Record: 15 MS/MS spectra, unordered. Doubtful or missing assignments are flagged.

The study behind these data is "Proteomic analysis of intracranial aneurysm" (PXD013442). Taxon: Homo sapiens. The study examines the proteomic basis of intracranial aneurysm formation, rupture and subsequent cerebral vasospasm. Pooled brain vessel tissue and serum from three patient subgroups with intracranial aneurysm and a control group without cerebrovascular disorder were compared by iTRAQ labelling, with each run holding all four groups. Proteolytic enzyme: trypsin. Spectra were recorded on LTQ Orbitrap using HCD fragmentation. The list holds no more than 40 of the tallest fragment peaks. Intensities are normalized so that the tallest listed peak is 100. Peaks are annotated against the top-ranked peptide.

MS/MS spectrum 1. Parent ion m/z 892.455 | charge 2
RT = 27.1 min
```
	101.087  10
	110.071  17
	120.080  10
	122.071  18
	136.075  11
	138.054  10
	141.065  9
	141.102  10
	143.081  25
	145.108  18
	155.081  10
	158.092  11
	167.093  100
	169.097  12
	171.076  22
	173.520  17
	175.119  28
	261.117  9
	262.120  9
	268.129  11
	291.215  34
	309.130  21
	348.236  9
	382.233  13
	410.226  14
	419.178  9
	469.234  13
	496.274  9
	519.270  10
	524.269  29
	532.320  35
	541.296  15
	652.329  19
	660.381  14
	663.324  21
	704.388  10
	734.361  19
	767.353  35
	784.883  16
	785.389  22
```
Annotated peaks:
175.119  y1 +R
519.270  y4 +C[Carbamidomethyl]LA
663.324  y6 +GS
734.361  y7 +A
784.883  y14(2+)
410.226  b2 +[iTRAQ4plex]-AH[Carbamidomethyl]
524.269  b3 +N
652.329  b4 +Q
767.353  b5 +D
469.234  b7(2+) +LG
158.092  y1-NH3
382.233  a2
496.274  a3
110.071  imm(H)
145.108  intact tag
785.389  y14(2+)+i
Assignment: [iTRAQ4plex]-AH[Carbamidomethyl]NQDLGLAGSC[Carbamidomethyl]LAR, probability 90%
Calculated mass: 1782.8917 Da
Matched intensity: 40%
Precursor neutral mass: 1782.895 Da

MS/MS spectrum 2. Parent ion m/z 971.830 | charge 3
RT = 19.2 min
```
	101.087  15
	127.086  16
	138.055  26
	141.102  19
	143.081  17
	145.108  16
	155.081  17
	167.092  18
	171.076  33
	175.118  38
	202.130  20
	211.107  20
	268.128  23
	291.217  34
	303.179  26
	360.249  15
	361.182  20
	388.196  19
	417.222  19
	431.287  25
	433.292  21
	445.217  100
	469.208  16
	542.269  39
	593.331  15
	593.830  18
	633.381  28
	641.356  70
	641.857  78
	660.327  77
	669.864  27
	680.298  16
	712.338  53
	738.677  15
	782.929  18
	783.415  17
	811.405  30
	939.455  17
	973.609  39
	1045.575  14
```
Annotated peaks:
175.118  y1 +R
361.182  y3 +GE
633.381  y4 +K[iTRAQ4plex]
641.356  y11(2+)
669.864  y12(2+) +G
202.130  b1 +[iTRAQ4plex]-G
388.196  b3 +EG
445.217  b4 +G
542.269  b5 +P
712.338  b7 +P[Oxidation]G
811.405  b8 +V
939.455  b10 +AG
303.179  a2
417.222  a4
783.415  a8
127.086  int. GP-CO
143.081  int. P[Oxidation]G-CO
155.081  int. GP
171.076  int. P[Oxidation]G
211.107  int. PP[Oxidation]
268.128  int. GPP[Oxidation]
145.108  intact tag
641.857  y11(2+)+i
Assignment: [iTRAQ4plex]-GEGGPP[Oxidation]GVAGPP[Oxidation]GGSGPAGPP[Oxidation]GPQGVK[iTRAQ4plex]GER, probability 30%
Precursor neutral mass: 2912.468 Da

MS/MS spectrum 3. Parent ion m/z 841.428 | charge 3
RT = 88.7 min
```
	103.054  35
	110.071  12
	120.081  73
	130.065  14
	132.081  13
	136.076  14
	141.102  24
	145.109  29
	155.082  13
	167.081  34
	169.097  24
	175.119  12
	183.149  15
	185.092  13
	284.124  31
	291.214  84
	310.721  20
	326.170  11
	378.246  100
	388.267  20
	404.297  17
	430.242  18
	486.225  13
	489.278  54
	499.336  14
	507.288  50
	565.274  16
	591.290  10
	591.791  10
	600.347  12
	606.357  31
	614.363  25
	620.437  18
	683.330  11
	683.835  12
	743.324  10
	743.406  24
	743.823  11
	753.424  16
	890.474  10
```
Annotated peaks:
175.119  y1 +R
486.225  y3 +C[Propionamide]H
591.290  y10(2+)
683.330  y12(2+) +PS
499.336  b3 +[iTRAQ4plex]-LLQ
614.363  b4 +D
743.406  b5 +E
890.474  b6 +F
326.170  int. PLD
110.071  imm(H)
120.081  imm(F)
145.109  intact tag
591.791  y10(2+)+i
683.835  y12(2+)+i
Assignment: [iTRAQ4plex]-LLQDEFPGIPSPLDAAVEC[Propionamide]HR, probability 40%
Precursor neutral mass: 2521.262 Da

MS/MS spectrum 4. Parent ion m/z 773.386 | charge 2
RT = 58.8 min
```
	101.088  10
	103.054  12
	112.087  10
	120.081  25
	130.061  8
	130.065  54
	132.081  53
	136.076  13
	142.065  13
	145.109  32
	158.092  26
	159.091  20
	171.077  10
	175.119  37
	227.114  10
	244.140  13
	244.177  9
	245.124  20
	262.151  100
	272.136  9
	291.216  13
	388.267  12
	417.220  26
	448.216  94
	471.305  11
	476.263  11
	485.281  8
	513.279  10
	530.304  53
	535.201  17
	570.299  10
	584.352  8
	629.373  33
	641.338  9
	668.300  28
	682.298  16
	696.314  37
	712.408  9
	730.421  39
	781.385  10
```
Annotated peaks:
175.119  y1 +R
262.151  y2 +S
448.216  b3 +[iTRAQ4plex]-STD
668.300  b5 +YG
781.385  b6 +I
158.092  y1-NH3
244.140  y2-H2O
245.124  y2-NH3
112.087  imm(R-NH3)
120.081  imm(F)
136.076  imm(Y)
145.109  intact tag
Assignment: [iTRAQ4plex]-STDYGIFQIN[Deamidated]SR, probability 75%
Precursor neutral mass: 1544.757 Da

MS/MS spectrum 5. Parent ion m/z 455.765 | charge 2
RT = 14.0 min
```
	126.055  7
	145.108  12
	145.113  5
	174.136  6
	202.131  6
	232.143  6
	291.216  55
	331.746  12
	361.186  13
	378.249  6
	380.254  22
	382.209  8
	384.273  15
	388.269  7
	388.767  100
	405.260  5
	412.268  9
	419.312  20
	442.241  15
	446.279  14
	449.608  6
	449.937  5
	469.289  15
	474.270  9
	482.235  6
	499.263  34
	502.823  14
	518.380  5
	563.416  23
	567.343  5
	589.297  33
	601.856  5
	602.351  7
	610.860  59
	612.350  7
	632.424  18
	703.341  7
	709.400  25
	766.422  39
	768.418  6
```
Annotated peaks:
232.143  y2 +GR
442.241  y4 +PP[Oxidation]
499.263  y5 +G
612.350  y6 +I
709.400  y7 +P
202.131  b1 +[iTRAQ4plex]-G
412.268  b3 +PI
469.289  b4 +G
482.235  y5-NH3
174.136  a1
384.273  a3
145.108  intact tag
Assignment: [iTRAQ4plex]-GPIGPP[Oxidation]GR, probability 70%
Precursor neutral mass: 909.515 Da

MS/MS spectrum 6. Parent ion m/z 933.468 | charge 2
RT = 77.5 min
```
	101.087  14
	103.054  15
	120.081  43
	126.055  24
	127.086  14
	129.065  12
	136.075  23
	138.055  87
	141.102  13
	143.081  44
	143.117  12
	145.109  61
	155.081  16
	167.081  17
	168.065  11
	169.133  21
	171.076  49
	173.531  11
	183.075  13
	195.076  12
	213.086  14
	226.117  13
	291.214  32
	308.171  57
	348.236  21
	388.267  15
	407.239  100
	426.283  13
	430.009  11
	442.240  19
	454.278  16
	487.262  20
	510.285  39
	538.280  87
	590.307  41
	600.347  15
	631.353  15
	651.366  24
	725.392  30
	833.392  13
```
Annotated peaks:
590.307  y4
833.392  y6 +QD
308.171  b1 +[iTRAQ4plex]-Y
407.239  b2 +V
538.280  b3 +M
651.366  b4 +L
510.285  a3
136.075  imm(Y)
145.109  intact tag
Assignment: [iTRAQ4plex]-YVMLPVADQDQC[Propionamide]IR, probability 35%
Precursor neutral mass: 1864.921 Da

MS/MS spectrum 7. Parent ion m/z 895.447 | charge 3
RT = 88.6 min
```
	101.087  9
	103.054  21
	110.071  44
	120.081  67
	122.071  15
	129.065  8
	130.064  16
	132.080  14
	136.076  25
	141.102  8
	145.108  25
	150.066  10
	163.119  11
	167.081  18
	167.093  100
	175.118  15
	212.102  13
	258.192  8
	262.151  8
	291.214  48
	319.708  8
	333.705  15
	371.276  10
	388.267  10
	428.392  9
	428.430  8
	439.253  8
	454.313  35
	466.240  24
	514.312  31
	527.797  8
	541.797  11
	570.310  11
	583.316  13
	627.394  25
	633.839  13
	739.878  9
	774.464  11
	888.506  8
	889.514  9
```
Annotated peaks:
175.118  y1 +R
466.240  y3 +YQ
258.192  b1 +[iTRAQ4plex]-L
514.312  b3 +QQ
627.394  b4 +L
774.464  b5 +F
888.506  b6 +N
541.797  b7(2+) +H[Carbamidomethyl]
583.316  b8-H2O(2+)
110.071  imm(H)
120.081  imm(F)
136.076  imm(Y)
145.108  intact tag
889.514  b6+i
Assignment: [iTRAQ4plex]-LQQLFNH[Carbamidomethyl]TM[Oxidation]FILEQEEYQR, probability 35%
Precursor neutral mass: 2683.319 Da

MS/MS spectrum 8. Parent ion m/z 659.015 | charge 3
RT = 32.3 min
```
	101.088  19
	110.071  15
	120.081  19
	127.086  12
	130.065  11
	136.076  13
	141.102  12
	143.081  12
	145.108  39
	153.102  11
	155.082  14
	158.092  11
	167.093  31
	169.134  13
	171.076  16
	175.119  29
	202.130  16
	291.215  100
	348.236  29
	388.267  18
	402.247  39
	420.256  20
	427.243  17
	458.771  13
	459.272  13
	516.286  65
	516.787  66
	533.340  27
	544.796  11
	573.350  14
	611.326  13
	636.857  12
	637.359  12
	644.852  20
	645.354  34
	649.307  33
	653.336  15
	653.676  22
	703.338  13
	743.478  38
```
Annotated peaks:
175.119  y1 +R
703.338  y5
458.771  b5(2+)
516.286  b6(2+) +D
636.857  b8(2+) +LQ
158.092  y1-NH3
653.336  parent-NH3(3+)
145.108  intact tag
459.272  b5(2+)+i
516.787  b6(2+)+i
637.359  b8(2+)+i
Assignment: [iTRAQ4plex]-LQEK[iTRAQ4plex]EDLQE[Carbamidomethyl]LNDR, probability 30%; else [iTRAQ4plex]-LQEK[iTRAQ4plex]EDLQELND[Carbamidomethyl]R, probability 10%
Precursor neutral mass: 1974.023 Da

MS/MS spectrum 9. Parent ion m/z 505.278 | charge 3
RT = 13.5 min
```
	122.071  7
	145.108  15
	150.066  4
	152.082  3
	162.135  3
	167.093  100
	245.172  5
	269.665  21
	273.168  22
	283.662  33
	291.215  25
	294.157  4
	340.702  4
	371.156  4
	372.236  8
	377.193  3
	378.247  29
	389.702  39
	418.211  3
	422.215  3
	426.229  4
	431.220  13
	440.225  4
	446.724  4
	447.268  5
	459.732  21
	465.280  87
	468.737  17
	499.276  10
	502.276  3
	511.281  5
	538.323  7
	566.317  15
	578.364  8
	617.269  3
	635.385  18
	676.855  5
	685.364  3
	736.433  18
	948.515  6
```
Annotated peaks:
291.215  y1 +K[iTRAQ4plex]
378.247  y2 +S
465.280  y3 +S
578.364  y4 +I
635.385  y5 +G
736.433  y6 +T
948.515  y8 +PD
273.168  b1 +[iTRAQ4plex]-Q
372.236  b2 +V
566.317  b3 +H[Carbamidomethyl]
283.662  b3(2+)
389.702  b5(2+) +PD
440.225  b6(2+) +T
468.737  b7(2+) +G
447.268  y3-H2O
431.220  b6-H2O(2+)
459.732  b7-H2O(2+)
245.172  a1
538.323  a3
499.276  parent-H2O(3+)
294.157  int. VH[Carbamidomethyl]
371.156  int. PDTG
145.108  intact tag
Assignment: [iTRAQ4plex]-QVH[Carbamidomethyl]PDTGISSK[iTRAQ4plex], probability 90%
Calculated mass: 1512.8140 Da
Matched intensity: 70%
Precursor neutral mass: 1512.812 Da

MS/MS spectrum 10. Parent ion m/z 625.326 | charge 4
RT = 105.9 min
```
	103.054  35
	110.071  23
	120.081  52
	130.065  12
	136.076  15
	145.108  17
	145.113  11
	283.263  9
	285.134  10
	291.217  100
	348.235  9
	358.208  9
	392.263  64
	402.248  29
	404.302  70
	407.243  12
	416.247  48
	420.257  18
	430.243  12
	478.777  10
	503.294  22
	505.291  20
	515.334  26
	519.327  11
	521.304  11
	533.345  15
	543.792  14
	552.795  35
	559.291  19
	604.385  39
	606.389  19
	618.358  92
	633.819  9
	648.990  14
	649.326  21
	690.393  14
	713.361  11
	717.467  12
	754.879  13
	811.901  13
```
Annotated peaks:
291.217  y1 +K[iTRAQ4plex]
392.263  y2 +T
521.304  y3 +E
618.358  y4 +P
713.361  b5
503.294  y3-H2O
559.291  b9-H2O(2+)
110.071  imm(H)
145.108  intact tag
Assignment: [iTRAQ4plex]-NLPEDAIHTM[Oxidation]IENLQPETK[iTRAQ4plex] via the M+1 peak, probability 45%; else [iTRAQ4plex]-NLPEDAIHTMIENLQP[Oxidation]ETK[iTRAQ4plex] via the M+1 peak, probability 35%
Precursor neutral mass: 2497.275 Da (M+1 peak)

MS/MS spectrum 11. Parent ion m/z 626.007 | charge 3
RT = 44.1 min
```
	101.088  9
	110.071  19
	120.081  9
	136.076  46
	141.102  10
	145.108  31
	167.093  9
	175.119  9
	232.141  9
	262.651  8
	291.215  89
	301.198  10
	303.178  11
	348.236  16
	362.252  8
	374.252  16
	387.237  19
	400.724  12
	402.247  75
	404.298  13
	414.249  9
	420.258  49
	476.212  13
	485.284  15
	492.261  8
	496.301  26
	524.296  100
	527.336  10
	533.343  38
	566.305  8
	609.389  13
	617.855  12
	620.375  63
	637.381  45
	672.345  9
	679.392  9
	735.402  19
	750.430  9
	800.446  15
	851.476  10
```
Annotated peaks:
291.215  y1 +K[iTRAQ4plex]
420.258  y2 +E
533.343  y3 +I
620.375  y4 +S
735.402  y5 +N[Deamidated]
387.237  b2 +[iTRAQ4plex]-LE
524.296  b3 +H
262.651  b3(2+)
637.381  b4 +L
800.446  b5 +Y
400.724  b5(2+)
672.345  b10(2+)
402.247  y2-H2O
496.301  a3
609.389  a4
110.071  imm(H)
136.076  imm(Y)
145.108  intact tag
Assignment: [iTRAQ4plex]-LEHLYLNNN[Deamidated]SIEK[iTRAQ4plex], probability 95%
Calculated mass: 1874.9982 Da
Matched intensity: 75%
Precursor neutral mass: 1874.999 Da

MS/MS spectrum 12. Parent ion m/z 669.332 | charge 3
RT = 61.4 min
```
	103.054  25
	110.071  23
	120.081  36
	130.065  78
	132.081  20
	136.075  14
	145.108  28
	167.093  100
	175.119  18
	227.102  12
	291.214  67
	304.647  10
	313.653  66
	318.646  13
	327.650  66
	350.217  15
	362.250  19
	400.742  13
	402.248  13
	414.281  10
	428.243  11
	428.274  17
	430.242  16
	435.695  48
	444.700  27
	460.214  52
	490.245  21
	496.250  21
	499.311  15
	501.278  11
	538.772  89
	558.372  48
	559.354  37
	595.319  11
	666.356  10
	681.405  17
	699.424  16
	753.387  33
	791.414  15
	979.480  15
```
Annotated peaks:
175.119  y1 +R
402.248  y3 +NI
791.414  y6 +FNQ
460.214  b3 +[iTRAQ4plex]-AED
327.650  b4(2+) +H[Carbamidomethyl]
444.700  b6(2+) +FS
318.646  b4-H2O(2+)
435.695  b6-H2O(2+)
110.071  imm(H)
120.081  imm(F)
145.108  intact tag
Assignment: [iTRAQ4plex]-AEDH[Carbamidomethyl]FSVIDFNQNIR, probability 40%
Precursor neutral mass: 2004.974 Da

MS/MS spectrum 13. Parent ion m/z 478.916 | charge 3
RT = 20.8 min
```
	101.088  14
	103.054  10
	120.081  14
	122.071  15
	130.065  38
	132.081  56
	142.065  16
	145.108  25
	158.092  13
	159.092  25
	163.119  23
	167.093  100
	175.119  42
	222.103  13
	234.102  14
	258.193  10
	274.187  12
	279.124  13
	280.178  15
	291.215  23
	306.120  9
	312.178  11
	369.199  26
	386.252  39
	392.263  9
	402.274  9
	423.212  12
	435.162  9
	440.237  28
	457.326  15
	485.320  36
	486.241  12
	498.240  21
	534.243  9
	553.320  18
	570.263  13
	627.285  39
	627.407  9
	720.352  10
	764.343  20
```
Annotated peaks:
175.119  y1 +R
369.199  y2 +H[Carbamidomethyl]
498.240  y3 +E
627.285  y4 +E
764.343  y5 +H
258.193  b1 +[iTRAQ4plex]-I
386.252  b2 +Q
485.320  b3 +V
158.092  y1-NH3
457.326  a3
423.212  int. VWH
159.092  imm(W)
145.108  intact tag
Assignment: [iTRAQ4plex]-IQVWHEEH[Carbamidomethyl]R, probability 60%; else [iTRAQ4plex]-IQVWHEE[Carbamidomethyl]HR, probability 10%
Precursor neutral mass: 1433.726 Da

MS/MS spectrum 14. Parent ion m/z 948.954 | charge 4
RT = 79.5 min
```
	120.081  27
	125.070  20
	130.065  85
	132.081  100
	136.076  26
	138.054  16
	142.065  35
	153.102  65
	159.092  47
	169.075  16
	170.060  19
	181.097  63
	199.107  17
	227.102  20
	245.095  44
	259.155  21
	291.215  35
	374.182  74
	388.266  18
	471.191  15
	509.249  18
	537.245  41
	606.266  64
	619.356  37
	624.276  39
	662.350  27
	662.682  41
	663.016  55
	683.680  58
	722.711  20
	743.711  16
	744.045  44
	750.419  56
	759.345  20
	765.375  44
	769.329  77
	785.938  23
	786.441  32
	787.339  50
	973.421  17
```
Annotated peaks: none made
Assignment: no confident match
Precursor neutral mass: 3791.787 Da

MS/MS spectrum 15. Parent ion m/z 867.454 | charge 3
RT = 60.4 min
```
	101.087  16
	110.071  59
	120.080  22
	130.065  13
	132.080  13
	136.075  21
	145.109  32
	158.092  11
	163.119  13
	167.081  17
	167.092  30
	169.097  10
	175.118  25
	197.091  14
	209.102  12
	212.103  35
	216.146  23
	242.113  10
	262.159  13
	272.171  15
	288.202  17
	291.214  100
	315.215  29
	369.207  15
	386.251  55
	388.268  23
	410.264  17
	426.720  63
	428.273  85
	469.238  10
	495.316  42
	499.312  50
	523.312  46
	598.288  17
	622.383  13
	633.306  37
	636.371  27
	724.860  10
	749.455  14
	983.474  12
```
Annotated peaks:
291.214  y1 +K[iTRAQ4plex]
428.273  y2 +H
499.312  y3 +A
636.371  y4 +H
749.455  y5 +L
216.146  b1 +[iTRAQ4plex]-A
315.215  b2 +V
386.251  b3 +A
523.312  b4 +H
262.159  b4(2+)
622.383  b5 +V
369.207  b6(2+) +D
426.720  b7(2+) +D
983.474  b8 +M
633.306  b11(2+) +PNA
410.264  y2-H2O
495.316  a4
209.102  int. AH
212.103  int. PN
110.071  imm(H)
145.109  intact tag
Assignment: [iTRAQ4plex]-AVAHVDDMPNALSALSDLHAHK[iTRAQ4plex], probability 99%
Calculated mass: 2599.3420 Da
Matched intensity: 72%
Precursor neutral mass: 2599.340 Da
Termini: one end was not made by the enzyme